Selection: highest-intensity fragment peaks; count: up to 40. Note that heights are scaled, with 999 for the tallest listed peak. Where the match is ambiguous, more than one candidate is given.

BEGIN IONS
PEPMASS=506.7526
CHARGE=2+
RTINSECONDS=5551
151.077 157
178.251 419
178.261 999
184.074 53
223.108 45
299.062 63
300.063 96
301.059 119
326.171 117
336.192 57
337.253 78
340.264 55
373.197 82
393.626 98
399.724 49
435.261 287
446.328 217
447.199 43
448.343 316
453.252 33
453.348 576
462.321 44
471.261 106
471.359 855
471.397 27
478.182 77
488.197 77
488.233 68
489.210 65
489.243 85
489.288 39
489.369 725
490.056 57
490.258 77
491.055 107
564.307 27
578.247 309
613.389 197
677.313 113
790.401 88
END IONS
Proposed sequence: DGYLEVIGF
Confidence in the match: 65%
Not ruled out: DGYIEVIGF [20%]
Precursor neutral mass: 1011.491 Da
Identified fragments (first sequence): y2+ at 223.108; y3+ at 336.192; y4+ at 435.261; y5+ at 564.307; b5+ at 578.247; b6+ at 677.313; b7+ at 790.401

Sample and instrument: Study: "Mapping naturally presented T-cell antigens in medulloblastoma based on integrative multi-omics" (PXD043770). The sample analysed here came from Homo sapiens. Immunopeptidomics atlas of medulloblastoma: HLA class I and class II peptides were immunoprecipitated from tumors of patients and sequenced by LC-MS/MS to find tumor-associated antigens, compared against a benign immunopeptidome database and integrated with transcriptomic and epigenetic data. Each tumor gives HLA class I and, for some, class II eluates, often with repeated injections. Experimental condition: material: brain tumor tissue; clinical group: medulloblastoma; extract: HLA class I immunoprecipitation (W6/32). Enzyme: none (no digestion step). The peptide ions were fragmented by CID; the mass spectrometer was Orbitrap Fusion Lumos.